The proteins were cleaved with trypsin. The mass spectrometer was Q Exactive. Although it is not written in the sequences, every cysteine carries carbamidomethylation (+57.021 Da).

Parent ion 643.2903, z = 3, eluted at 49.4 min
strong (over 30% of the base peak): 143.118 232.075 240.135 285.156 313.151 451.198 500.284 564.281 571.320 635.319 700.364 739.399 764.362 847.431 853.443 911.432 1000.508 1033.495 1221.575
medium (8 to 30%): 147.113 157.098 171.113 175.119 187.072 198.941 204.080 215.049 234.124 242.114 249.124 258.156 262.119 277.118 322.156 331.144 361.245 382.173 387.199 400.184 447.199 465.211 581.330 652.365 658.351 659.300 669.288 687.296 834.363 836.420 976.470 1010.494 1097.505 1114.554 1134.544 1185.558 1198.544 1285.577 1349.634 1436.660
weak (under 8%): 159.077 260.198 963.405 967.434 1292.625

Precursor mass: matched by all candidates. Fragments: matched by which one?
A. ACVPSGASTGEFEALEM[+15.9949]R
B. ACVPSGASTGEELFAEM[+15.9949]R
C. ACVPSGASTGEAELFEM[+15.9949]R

Selected: A, ACVPSGASTGEFEALEM[+15.9949]R. Matched b and y ion counts: 12 for A, 9 for B and 9 for C.

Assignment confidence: 0.99
Matched peaks:
y1 +R: 175.119
y2 +M[+15.9949]: 322.156
y3 +E: 451.198
y4 +L: 564.281
y5 +A: 635.319
y6 +E: 764.362
y7 +F: 911.432
y9 +GE: 1097.505
y10 +T: 1198.544
y11 +S: 1285.577
b2 +AC: 232.075
b3 +V: 331.144
y2-CH4SO: 258.156
y3-CH4SO: 387.199
y4-CH4SO: 500.284
y5-CH4SO: 571.320
y6-CH4SO: 700.364
y7-CH4SO: 847.431
y8-CH4SO: 976.470
y9-CH4SO: 1033.495
y10-CH4SO: 1134.544
y11-CH4SO: 1221.575
y13-CH4SO: 1349.634
y14-CH4SO: 1436.660
a2: 204.080
internal-PSG: 242.114
internal-PSGA: 313.151
internal-PSGAS: 400.184
Probable co-eluting peptide: GLNFNSAGYTLK, charge 2, m/z 642.83; its peaks: y1 147.113, b2 171.113, y2 260.198, b3 285.156, y3 361.245, y5 581.330, y6 652.365, y7 739.399, y8 853.443, y9 1000.508, y10 1114.554